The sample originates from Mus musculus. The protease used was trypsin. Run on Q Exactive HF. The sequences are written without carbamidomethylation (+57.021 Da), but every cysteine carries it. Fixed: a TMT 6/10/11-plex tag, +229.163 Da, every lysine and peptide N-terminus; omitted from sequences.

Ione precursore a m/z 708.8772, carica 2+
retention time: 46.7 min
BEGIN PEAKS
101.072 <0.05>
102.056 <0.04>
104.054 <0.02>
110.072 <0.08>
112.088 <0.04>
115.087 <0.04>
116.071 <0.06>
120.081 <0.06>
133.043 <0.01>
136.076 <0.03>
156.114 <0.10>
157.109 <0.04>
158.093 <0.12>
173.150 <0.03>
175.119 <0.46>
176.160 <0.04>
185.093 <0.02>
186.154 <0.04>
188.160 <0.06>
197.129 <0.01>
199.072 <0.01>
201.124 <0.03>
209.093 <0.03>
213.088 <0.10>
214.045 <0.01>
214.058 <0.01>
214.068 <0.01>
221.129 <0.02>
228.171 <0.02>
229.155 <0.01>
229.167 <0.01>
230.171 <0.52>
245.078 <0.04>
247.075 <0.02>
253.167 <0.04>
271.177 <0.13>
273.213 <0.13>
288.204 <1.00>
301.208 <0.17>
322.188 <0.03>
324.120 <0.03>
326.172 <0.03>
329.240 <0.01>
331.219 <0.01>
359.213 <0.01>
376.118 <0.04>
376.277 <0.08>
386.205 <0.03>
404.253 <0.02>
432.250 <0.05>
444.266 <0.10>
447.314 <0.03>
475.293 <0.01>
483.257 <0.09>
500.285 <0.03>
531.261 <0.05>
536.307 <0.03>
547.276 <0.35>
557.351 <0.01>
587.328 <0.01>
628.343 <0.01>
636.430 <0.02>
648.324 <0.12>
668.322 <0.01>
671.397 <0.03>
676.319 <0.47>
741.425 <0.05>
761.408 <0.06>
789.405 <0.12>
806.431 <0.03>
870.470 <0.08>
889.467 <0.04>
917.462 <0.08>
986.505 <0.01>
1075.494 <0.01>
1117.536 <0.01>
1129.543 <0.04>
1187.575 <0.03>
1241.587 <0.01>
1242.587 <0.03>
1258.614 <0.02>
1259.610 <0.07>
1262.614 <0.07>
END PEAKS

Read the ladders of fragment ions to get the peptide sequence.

The precursor has m/z 708.8772 and charge 2+, which gives a neutral mass of 1415.740 Da.

y ladder, starting at 19.018 for water plus a proton, read from the C-terminus:
y1 175.119: +156.101 = R
y2 288.204: +113.085 = L/I
y4 500.285: +212.081 = a gap that may be D + P (this step gives no order)
y5 628.343: +128.058 = Q
y6 741.425: +113.082 = L/I
y7 870.470: +129.045 = E
Taking the last y ion from MH+ leaves 546.28 = a gap that may be M + W, after taking off the terminal +229.16 (this step gives no order)

In the b series, reading runs from the N-terminus and begins at a proton (1.007):
b1 301.208: +300.201 = A with the terminal +229.16
b2 432.250: +131.042 = M
b3 547.276: +115.026 = D
b4 676.319: +129.043 = E
b5 789.405: +113.086 = L/I
b6 917.462: +128.057 = Q
b8 1129.543: +212.081 = a gap that may be D + P (this step gives no order)
End of the b ladder to MH+ - H2O: 269.19 = a gap that may be L/I + R (this step gives no order)

Combined: AMDELQ(212.081 Da)LR. These steps give only the mass of each gap. L stands for leucine or isoleucine, which have the same mass.

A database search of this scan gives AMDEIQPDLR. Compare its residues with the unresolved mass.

PD weighs 212.080, for the gap of 212.081.
Total: 1415.728 Da calculated, 1415.740 Da from the precursor.

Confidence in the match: secure, 99%
Interpreted peaks:
* 175.119 = y1
* 288.204 = y2
* 500.285 = y4
* 628.343 = y5
* 741.425 = y6
* 870.470 = y7
* 301.208 = b1
* 432.250 = b2
* 547.276 = b3
* 676.319 = b4
* 789.405 = b5
* 917.462 = b6
* 1129.543 = b8
* 157.109 = y1-H2O
* 158.093 = y1-NH3
* 271.177 = y2-NH3
* 386.205 = y3-NH3
* 483.257 = y4-NH3
* 273.213 = a1
* 404.253 = a2
* 648.324 = a4
* 761.408 = a5
* 889.467 = a6
* 185.093 = internal PD-CO
* 213.088 = internal PD
* 245.078 = internal DE
* 247.075 = internal MD
* 326.172 = internal PDL
* 376.118 = internal MDE
* 101.072 = immonium Q
* 102.056 = immonium E
* 104.054 = immonium M
* 112.088 = immonium R-NH3
* 230.171 = tag ion